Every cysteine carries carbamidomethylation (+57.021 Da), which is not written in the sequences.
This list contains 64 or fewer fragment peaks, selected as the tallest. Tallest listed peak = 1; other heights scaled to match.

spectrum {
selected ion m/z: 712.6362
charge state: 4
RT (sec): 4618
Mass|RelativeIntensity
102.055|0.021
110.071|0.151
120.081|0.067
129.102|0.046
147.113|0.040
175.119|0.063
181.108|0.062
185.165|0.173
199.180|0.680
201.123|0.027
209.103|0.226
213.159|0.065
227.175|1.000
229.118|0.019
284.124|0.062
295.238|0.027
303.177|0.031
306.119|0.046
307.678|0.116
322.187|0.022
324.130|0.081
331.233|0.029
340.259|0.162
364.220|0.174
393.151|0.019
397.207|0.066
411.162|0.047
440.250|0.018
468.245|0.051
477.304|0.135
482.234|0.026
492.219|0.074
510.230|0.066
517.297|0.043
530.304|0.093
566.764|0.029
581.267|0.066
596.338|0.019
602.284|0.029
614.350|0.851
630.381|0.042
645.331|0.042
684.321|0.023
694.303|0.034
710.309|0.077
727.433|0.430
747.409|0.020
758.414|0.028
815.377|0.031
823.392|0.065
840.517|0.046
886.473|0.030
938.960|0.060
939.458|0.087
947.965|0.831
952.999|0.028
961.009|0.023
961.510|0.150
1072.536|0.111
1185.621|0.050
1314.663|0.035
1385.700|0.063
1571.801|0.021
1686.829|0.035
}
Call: [Acetyl]-ATAAALRKKHADSVAELGEQIDNLQR
Conf.: 90%
Not ruled out: nothing close
Molecular formula: C120H203N39O41 | Calculated monoisotopic mass: 2846.4999 Da | Error: +5.6 ppm | Bonds covered: 14 of 25
Fragment matches:
E immonium: 102.055
H immonium: 110.071
y_1: 175.119
y_2: 303.177
int HAD: 324.130
b_10^3: 364.220
int HADS: 411.162
y_4: 530.304
y_5: 645.331
y_6: 758.414
y_7: 886.473
y_17-H2O^2: 938.960
y_17-NH3^2: 939.458
y_17^2: 947.965
y_9: 1072.536
y_10: 1185.621
y_11: 1314.663
y_12: 1385.700
y_14: 1571.801
y_15: 1686.829

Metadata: This sample is of Homo sapiens origin. Sample details: method: strong cation exchange fractionation; extract: strong cation exchange peptide fraction; fraction: SCX fraction 4. Ions fragmented via HCD.